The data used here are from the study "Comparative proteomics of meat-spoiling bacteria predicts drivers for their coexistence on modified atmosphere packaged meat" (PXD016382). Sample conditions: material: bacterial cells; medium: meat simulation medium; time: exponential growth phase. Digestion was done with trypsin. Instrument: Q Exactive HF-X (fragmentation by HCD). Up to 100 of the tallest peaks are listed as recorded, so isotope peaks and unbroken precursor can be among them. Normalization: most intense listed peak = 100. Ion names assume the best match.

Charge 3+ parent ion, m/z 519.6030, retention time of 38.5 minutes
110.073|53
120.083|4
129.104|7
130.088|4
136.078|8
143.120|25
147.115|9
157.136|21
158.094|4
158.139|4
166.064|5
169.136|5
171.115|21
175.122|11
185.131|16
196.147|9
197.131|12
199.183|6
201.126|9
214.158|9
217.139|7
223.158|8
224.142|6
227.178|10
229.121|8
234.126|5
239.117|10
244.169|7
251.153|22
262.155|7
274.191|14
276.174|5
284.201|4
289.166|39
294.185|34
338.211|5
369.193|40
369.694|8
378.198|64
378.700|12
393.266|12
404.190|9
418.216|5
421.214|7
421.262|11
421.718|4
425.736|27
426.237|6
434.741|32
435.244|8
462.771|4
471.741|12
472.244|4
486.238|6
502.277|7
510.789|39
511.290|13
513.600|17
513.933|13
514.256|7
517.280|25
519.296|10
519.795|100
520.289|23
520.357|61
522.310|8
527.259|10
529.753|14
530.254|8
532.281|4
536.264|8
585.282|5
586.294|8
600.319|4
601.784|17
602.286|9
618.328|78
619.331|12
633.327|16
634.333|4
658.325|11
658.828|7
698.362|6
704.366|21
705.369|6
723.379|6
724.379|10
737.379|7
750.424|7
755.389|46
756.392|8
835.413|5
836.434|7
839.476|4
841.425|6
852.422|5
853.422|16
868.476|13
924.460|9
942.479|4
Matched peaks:
y1 +R 175.122
y2 +V 274.191
y4 +EE 532.281
y5 +T 633.327
y6 +A 704.366
y7 +H 841.425
y7^2+ 421.214
y8 +T 942.479
y8^2+ 471.741
y9^2+ +E 536.264
y10^2+ +M 601.784
y11^2+ +L 658.325
b7 853.422
b8 +A 924.460
y1-NH3 158.094
y9-H2O^2+ 527.259
b2-H2O 224.142
b3-NH3 338.211
b6-H2O 698.362
b7-H2O 835.413
b7-H2O^2+ 418.216
a2 214.158
prec-H2O^3+ 513.600
imm(H) 110.073
y7^2+ M+1 421.718
y8^2+ M+1 472.244
prec-H2O^3+ M+1 513.933
y10^2+ M+1 602.286
y5 M+1 634.333
y11^2+ M+1 658.828
y6 M+1 705.369
Possible sequences:
1. QLLMETHATEEVR (high)
Mods: none
Formula: C65H109N19O23S
Monoisotopic mass: 1555.7664 Da
Precursor error: +13.3 ppm
Intensity explained: 22%
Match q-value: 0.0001
Order taken from the database: Q1-L2